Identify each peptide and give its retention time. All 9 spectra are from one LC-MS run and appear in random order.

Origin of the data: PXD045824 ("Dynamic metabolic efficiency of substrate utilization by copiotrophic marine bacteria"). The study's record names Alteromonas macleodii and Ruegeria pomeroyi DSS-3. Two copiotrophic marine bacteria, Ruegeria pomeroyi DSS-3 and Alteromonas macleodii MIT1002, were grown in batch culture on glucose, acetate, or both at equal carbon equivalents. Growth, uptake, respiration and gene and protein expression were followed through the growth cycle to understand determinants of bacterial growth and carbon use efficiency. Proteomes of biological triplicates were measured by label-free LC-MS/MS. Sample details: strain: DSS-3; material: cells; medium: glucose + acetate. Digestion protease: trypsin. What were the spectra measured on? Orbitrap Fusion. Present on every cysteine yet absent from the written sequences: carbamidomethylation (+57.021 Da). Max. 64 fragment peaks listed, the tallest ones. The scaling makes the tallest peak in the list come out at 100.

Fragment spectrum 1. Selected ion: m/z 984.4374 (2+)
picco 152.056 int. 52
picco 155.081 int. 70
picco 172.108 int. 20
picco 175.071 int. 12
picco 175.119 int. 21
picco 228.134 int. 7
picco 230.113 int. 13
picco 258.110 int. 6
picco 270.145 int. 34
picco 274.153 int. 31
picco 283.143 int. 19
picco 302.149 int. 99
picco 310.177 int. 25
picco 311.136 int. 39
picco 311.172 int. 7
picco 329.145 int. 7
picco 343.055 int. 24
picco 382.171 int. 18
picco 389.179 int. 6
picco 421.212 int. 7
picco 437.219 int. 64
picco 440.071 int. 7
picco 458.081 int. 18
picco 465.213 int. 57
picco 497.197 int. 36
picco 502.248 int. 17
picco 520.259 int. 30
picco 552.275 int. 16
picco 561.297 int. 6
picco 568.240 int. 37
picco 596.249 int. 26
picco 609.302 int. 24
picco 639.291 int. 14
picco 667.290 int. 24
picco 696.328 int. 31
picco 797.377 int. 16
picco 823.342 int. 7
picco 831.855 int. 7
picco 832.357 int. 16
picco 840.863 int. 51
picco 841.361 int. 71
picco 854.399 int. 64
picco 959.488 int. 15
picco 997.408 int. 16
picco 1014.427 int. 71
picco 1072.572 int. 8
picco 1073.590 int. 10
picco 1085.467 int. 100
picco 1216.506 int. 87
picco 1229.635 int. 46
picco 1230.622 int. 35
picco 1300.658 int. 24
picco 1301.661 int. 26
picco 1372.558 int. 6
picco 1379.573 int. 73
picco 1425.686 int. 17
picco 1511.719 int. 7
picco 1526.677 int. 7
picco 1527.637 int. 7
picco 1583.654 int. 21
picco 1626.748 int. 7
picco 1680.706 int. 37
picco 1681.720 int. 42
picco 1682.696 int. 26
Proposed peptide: SSLPGFYMACGTSGNQYK, near certain
Peak annotations: b2 (175.071); b3-H2O (270.145); int PGF (302.149); y2 (310.177); y3-NH3 (421.212); int PGFY (465.213); y4 (552.275); int PGFYM (596.249); y5 (609.302); int PGFYMA (667.290); y6 (696.328); y7 (797.377); y15-H2O^2 (831.855); y15-NH3^2 (832.357); y15^2 (840.863); y15^2 M+1 (841.361); y8 (854.399); y9-NH3 (997.408); y9 (1014.427); y10 (1085.467); y11 (1216.506); y12 (1379.573); y14 (1583.654); y15 (1680.706); y15 M+1 (1681.720)
Recorded at 89.7 min

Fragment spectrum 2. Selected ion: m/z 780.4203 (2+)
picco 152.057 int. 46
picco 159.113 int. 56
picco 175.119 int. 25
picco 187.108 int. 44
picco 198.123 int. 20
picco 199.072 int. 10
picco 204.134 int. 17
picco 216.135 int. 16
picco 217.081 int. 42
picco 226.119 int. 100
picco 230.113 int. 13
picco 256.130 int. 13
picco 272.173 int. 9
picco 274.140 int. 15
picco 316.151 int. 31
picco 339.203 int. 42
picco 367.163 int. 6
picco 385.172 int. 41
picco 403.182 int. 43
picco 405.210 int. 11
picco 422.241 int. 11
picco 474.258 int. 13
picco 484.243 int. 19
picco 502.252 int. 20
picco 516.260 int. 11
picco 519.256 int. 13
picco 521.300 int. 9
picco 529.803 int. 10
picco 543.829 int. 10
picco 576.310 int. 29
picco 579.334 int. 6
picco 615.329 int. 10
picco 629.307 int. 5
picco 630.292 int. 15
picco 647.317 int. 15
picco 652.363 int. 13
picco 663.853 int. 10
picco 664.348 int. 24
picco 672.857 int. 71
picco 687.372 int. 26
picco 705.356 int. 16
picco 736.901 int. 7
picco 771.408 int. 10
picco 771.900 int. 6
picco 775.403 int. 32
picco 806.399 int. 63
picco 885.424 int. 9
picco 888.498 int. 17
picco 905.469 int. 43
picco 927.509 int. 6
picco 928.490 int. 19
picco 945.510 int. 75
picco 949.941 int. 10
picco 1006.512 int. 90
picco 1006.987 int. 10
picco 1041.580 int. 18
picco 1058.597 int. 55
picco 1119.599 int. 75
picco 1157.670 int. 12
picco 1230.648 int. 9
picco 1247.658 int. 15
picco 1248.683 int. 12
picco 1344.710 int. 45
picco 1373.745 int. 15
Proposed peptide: SVSEVIGLKQNSNGK, near certain
Peak annotations: a2 (159.113); b2 (187.108); int SE-H2O (199.072); y2 (204.134); int SE (217.081); b3-H2O (256.130); b3 (274.140); int VSE (316.151); b4-H2O (385.172); b4 (403.182); y4 (405.210); a5 (474.258); b5-H2O (484.243); b5 (502.252); y5 (519.256); b10^2 (521.300); y10^2 (529.803); y11^2 (579.334); b6 (615.329); y6-H2O (629.307); y6-NH3 (630.292); y6 (647.317); y13^2 (687.372); y14^2 (736.901); parent-H2O^2 (771.408); parent-NH3^2 (771.900); y7 (775.403); y8 (888.498); y9-H2O (927.509); y9-NH3 (928.490); y9 (945.510); b10 (1041.580); y10 (1058.597); y11 (1157.670); y13 (1373.745)
Recorded at 54.4 min

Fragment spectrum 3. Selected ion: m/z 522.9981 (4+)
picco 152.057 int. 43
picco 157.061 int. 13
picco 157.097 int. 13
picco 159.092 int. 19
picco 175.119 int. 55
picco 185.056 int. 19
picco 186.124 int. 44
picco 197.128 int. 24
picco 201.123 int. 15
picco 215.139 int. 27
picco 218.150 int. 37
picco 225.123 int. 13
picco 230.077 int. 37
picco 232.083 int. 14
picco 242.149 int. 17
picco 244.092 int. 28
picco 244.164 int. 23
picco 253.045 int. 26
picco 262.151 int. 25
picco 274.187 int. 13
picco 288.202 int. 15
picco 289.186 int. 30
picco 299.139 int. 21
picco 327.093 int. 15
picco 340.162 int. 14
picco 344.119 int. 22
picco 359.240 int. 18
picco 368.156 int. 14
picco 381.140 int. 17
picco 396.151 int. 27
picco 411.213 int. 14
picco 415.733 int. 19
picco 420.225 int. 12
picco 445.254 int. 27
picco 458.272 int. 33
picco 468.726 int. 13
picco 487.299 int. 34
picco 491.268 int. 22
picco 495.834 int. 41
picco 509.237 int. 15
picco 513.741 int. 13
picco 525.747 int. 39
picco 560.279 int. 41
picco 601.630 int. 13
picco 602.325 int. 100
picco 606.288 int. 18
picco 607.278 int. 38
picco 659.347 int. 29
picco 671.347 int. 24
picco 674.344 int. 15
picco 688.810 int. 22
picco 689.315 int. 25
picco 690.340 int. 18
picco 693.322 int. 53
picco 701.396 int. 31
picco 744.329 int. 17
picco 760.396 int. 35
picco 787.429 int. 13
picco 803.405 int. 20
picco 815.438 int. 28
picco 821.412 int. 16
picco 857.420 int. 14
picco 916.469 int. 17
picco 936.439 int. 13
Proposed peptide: NGDGKIQYYNDKSDAMAAK, near certain
Peak annotations: y2-NH3 (201.123); y2 (218.150); int GDG (230.077); y3 (289.186); b4-NH3 (327.093); b4 (344.119); y8^2 (411.213); y4 (420.225); y9^2 (468.726); y5 (491.268); y10^2 (525.747); y16^3 (601.630); y6 (606.288); y11^2 (607.278); y12^2 (688.810); y12^2 M+1 (689.315); y7 (693.322); y13-NH3^2 (744.329); y8-H2O (803.405); y8 (821.412); y9 (936.439)
Recorded at 47.9 min

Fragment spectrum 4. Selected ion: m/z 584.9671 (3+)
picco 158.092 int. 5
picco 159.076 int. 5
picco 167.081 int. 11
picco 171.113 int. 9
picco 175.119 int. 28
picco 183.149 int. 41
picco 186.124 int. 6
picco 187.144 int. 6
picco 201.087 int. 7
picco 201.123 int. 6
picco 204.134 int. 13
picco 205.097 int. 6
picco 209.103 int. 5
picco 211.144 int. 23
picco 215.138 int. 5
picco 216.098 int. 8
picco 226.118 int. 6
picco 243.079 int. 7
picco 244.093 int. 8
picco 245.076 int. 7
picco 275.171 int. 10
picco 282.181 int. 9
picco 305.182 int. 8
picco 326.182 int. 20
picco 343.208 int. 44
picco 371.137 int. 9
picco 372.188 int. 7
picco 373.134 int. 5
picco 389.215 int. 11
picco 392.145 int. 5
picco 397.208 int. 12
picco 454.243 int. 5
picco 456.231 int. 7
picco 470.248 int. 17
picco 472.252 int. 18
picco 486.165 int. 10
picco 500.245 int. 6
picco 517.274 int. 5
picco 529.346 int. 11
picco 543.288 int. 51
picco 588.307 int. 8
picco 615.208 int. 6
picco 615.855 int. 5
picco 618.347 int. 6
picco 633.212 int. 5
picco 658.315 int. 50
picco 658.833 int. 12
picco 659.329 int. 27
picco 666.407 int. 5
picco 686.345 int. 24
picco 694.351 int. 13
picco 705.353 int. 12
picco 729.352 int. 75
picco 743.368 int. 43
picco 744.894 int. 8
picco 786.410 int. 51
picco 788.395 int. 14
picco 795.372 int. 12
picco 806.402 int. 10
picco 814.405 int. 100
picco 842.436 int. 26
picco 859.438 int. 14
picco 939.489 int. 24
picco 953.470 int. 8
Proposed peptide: DRVTVDGAPLADAEPAR, near certain
Peak annotations: y1-NH3 (158.092); y1 (175.119); int PL-CO (183.149); int AE (201.087); int VT (201.123); int PL (211.144); int GAP (226.118); int DGA (244.093); int APL (282.181); y3-NH3 (326.182); y3 (343.208); b7^2 (372.188); int PLAD (397.208); b4-H2O (454.243); b9^2 (456.231); y9^2 (470.248); b4 (472.252); y5 (543.288); y6 (658.315); b6 (686.345); y7 (729.352); b7 (743.368); a8 (786.410); b8 (814.405); y8 (842.436); y9 (939.489)
Probable second peptide in the scan: EMQDEFAVASQNKAEAAQNAGK, charge 4, m/z 585.02; its peaks: y2 (204.134); y3 (275.171); y4 (389.215); y5 (517.274); y6 (588.307)
Recorded at 64.3 min

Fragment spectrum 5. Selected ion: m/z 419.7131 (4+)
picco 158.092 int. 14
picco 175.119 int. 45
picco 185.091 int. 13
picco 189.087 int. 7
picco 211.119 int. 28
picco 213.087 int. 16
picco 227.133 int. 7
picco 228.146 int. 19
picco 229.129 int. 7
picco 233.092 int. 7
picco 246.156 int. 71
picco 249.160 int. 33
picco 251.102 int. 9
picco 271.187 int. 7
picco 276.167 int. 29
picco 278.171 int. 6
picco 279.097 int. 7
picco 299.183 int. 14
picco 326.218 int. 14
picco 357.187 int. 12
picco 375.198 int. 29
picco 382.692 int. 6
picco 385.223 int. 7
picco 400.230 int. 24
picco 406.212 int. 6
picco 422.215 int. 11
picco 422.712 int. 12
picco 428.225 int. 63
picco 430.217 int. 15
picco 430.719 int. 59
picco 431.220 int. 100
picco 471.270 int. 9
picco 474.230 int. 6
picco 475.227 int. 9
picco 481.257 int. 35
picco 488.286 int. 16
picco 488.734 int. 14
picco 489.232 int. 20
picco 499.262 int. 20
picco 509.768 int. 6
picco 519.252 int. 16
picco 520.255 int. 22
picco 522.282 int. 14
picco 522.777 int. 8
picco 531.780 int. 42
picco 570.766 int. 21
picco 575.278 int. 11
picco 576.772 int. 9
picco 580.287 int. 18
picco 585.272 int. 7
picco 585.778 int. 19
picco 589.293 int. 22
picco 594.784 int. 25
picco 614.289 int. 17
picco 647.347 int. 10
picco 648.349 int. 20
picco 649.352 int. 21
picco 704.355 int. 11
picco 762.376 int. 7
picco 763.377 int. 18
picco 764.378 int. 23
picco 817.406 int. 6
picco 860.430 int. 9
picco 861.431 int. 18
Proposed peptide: ARAEADTTRTDLEAR, near certain
Peak annotations: y1-NH3 (158.092); y1 (175.119); b2-NH3 (211.119); b2 (228.146); y2-NH3 (229.129); y2 (246.156); a3 (271.187); b3 (299.183); y3-H2O (357.187); y3 (375.198); a4 (400.230); y7-NH3^2 (422.215); y7-NH3^2 M+1 (422.712); b4 (428.225); a5 (471.270); int DTTR (474.230); y8^2 (481.257); y4 (488.286); b5 (499.262); y9-H2O^2 (522.777); y9^2 (531.780); y10-H2O^2 (580.287); b11-H2O^2 (585.778); y10^2 (589.293); b11^2 (594.784); b6 (614.289); y6 (704.355)
Recorded at 36.6 min

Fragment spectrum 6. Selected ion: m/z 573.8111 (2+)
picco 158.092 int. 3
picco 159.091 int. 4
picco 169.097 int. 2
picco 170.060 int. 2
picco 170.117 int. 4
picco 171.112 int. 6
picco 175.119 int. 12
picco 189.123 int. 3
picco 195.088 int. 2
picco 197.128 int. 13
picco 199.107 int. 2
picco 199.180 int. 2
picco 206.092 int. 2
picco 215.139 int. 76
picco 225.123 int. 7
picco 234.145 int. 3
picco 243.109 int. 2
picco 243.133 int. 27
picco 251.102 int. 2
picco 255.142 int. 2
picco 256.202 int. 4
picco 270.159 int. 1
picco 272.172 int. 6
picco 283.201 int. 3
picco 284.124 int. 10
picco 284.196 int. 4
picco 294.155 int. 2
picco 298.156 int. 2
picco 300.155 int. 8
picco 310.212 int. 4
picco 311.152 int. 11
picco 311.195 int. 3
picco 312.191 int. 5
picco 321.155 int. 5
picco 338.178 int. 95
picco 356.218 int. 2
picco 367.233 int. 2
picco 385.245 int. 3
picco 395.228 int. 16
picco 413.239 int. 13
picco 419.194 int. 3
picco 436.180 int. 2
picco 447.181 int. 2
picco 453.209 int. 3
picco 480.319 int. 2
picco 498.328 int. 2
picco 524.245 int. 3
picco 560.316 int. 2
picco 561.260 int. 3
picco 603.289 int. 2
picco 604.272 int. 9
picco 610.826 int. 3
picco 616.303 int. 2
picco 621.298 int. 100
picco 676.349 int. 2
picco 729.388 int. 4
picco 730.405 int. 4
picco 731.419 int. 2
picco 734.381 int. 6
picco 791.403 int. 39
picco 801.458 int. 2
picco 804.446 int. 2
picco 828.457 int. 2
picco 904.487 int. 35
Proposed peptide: EILGIPADYR, near certain
Peak annotations: y1-NH3 (158.092); int PA (169.097); int LG (171.112); y1 (175.119); a2 (215.139); b2-H2O (225.123); b2 (243.133); int PAD (284.124); int ILG (284.196); y5^2 (311.152); y2-NH3 (321.155); y2 (338.178); b3 (356.218); a4 (385.245); b4-H2O (395.228); b4 (413.239); y3-NH3 (436.180); y3 (453.209); y4 (524.245); y5-H2O (603.289); y5-NH3 (604.272); y5 (621.298); y6 (734.381); y7 (791.403); y8 (904.487)
Recorded at 87.0 min

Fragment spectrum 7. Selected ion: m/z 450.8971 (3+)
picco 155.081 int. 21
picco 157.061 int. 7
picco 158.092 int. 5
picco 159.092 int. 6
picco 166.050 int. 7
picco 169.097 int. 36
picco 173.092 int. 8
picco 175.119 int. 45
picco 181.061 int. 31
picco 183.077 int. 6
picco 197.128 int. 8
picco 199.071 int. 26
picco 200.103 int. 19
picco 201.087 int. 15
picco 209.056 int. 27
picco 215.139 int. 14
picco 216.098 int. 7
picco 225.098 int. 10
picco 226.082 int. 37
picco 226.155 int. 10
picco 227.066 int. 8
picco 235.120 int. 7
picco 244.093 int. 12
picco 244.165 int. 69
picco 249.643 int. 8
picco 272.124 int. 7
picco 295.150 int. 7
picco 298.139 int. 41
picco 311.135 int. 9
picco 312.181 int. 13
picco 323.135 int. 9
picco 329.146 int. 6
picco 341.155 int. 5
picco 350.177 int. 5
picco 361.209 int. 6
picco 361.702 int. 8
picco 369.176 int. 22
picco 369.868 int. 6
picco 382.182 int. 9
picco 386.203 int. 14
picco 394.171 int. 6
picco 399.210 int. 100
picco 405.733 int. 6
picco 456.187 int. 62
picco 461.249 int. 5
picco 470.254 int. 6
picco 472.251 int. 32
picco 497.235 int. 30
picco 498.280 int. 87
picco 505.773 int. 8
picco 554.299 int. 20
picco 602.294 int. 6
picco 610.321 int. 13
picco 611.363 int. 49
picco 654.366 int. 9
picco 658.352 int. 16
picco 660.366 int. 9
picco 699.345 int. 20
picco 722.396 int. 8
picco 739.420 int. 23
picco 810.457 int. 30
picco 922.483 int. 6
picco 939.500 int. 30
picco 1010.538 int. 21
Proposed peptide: ENPAEAQIVSHR, near certain
Peak annotations: y1-NH3 (158.092); int PA (169.097); int AE-CO (173.092); y1 (175.119); int AE-H2O (183.077); int AQ (200.103); int AE (201.087); a2 (216.098); int SH (225.098); b2-H2O (226.082); b2-NH3 (227.066); b2 (244.093); y4^2 (249.643); int AEA (272.124); y2-NH3 (295.150); int PAE (298.139); int EAQ-H2O (311.135); y2 (312.181); b3-H2O (323.135); int EAQ (329.146); y6-H2O^2 (361.209); y6-NH3^2 (361.702); int PAEA (369.176); y10^3 (369.868); y3-NH3 (382.182); b4-H2O (394.171); y3 (399.210); y7^2 (405.733); y8-H2O^2 (461.249); y8^2 (470.254); int PAEAQ (497.235); y4 (498.280); y9^2 (505.773); y10^2 (554.299); int PAEAQI (610.321); y5 (611.363); y6-NH3 (722.396); y6 (739.420); y7 (810.457); y8 (939.500); y9 (1010.538)
Recorded at 48.0 min

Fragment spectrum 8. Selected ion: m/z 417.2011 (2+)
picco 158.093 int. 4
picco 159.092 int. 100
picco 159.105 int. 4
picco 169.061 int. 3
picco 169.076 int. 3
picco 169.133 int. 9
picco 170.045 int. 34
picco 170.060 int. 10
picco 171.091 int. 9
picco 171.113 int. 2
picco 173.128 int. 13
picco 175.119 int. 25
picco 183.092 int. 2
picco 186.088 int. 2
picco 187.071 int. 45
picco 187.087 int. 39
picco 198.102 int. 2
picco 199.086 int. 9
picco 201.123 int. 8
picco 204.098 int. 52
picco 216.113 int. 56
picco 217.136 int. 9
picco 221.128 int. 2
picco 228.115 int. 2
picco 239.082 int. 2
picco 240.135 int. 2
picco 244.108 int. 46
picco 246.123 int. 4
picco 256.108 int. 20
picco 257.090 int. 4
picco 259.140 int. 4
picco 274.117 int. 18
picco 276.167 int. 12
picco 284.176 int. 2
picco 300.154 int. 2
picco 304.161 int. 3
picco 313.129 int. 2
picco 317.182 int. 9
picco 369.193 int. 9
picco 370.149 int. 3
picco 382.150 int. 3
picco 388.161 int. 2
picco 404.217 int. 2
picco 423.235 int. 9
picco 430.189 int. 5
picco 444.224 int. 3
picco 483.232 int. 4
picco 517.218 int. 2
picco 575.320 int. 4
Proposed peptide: GWWSLGQ, very likely
Peak annotations: imm. W (159.092); int LG (171.113); int SL-CO (173.128); y2-H2O (186.088); y2-NH3 (187.071); int SL (201.123); y2 (204.098); a2 (216.113); b2 (244.108); int WS-CO (246.123); int WS-H2O (256.108); int WS (274.117); y3-NH3 (300.154); y3 (317.182); y4 (404.217); b3 (430.189); int WSLG (444.224); b4 (517.218)
Recorded at 112.0 min

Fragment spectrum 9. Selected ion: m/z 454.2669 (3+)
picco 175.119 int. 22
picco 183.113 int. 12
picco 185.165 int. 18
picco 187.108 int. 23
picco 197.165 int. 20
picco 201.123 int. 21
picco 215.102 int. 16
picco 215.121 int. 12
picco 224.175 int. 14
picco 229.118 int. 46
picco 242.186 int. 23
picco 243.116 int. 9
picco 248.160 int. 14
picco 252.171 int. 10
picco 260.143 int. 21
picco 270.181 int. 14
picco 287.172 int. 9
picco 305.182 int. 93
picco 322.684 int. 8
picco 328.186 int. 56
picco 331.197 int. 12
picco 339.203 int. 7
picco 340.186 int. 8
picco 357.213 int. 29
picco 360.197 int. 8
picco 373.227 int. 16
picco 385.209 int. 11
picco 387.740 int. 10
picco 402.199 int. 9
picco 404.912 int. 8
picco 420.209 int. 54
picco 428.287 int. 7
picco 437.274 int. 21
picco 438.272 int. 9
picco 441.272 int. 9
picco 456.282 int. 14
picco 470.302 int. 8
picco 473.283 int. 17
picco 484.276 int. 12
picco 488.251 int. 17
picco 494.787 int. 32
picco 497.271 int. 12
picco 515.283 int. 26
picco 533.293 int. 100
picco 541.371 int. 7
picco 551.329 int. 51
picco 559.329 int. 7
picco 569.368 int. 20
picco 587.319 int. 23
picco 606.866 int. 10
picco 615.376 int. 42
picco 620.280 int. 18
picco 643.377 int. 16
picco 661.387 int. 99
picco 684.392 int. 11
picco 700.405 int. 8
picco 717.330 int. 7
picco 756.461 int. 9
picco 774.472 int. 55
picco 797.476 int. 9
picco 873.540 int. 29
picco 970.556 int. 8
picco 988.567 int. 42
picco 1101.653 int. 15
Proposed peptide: MKLDVIKLDGTK, near certain
Peak annotations: int DV-CO (187.108); int LD-CO (201.123); int DV (215.102); int LD (229.118); int KL (242.186); b2-NH3 (243.116); y2 (248.160); b2 (260.143); y3-H2O (287.172); y3 (305.182); y6-NH3^2 (322.684); int LDV (328.186); y6^2 (331.197); int KLD (357.213); b3 (373.227); y7^2 (387.740); y4-H2O (402.199); y4 (420.209); y8^2 (437.274); int LDVI (441.272); int KLDV (456.282); b4 (488.251); y9^2 (494.787); y5-H2O (515.283); y5 (533.293); y10^2 (551.329); a5 (559.329); b5 (587.319); y11-NH3^2 (606.866); y11^2 (615.376); y6-H2O (643.377); y6 (661.387); b6 (700.405); y7-H2O (756.461); y7 (774.472); y8 (873.540); y9-H2O (970.556); y9 (988.567); y10 (1101.653)
Recorded at 72.7 min